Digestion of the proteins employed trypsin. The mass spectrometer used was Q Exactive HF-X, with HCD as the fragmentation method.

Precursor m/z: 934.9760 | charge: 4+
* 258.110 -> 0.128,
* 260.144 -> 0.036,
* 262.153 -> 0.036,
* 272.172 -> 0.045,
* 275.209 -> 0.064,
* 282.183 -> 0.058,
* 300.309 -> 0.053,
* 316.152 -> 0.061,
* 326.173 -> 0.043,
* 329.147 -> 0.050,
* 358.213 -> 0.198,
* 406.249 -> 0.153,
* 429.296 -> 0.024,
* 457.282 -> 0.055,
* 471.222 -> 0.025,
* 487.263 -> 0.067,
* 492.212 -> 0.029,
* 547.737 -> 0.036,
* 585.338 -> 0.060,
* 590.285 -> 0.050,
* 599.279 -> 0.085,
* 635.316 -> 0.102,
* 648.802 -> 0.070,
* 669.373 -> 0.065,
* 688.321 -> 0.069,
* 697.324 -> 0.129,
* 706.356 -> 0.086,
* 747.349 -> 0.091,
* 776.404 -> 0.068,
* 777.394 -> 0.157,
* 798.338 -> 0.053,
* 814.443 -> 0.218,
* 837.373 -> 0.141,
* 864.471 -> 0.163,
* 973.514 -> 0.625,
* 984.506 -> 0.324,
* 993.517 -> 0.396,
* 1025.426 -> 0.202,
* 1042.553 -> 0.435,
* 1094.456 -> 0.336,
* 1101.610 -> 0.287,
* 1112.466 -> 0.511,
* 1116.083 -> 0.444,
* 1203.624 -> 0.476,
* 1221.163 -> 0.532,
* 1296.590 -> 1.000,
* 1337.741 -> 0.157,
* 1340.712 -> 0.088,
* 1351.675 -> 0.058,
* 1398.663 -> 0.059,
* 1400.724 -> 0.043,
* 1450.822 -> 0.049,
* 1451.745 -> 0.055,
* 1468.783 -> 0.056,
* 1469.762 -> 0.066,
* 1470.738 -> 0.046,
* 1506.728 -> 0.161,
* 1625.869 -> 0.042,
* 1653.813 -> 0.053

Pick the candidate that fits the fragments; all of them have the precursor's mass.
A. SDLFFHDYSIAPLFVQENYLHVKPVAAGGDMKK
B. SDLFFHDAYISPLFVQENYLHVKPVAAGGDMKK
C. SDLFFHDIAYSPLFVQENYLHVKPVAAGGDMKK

(A)
Looking at matched b and y ions, we get 25 for A, 23 for B and 23 for C.

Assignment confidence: 99%
Ion assignments:
- int(QE), 258.110
- int(MK), 260.144
- y2, 275.209
- int(IAP), 282.183
- b3, 316.152
- int(PLF), 358.213
- y3, 406.249
- int(PLFV), 457.282
- int(VQEN), 471.222
- y10^2+, 487.263
- b9-18^2+, 547.737
- int(PLFVQ), 585.338
- y6, 635.316
- b11^2+, 648.802
- y13^2+, 669.373
- b12-18^2+, 688.321
- b12^2+, 697.324
- y7, 706.356
- b6, 747.349
- y8, 777.394
- y22^3+, 814.443
- y16^2+, 864.471
- y10, 973.514
- y18-17^2+, 984.506
- b8, 1025.426
- y19^2+, 1042.553
- b9-18, 1094.456
- y11, 1101.610
- b9, 1112.466
- y20^2+, 1116.083
- y22^2+, 1221.163
- b11, 1296.590
- y13, 1337.741
- y14, 1450.822
- b13, 1506.728
- b14, 1653.813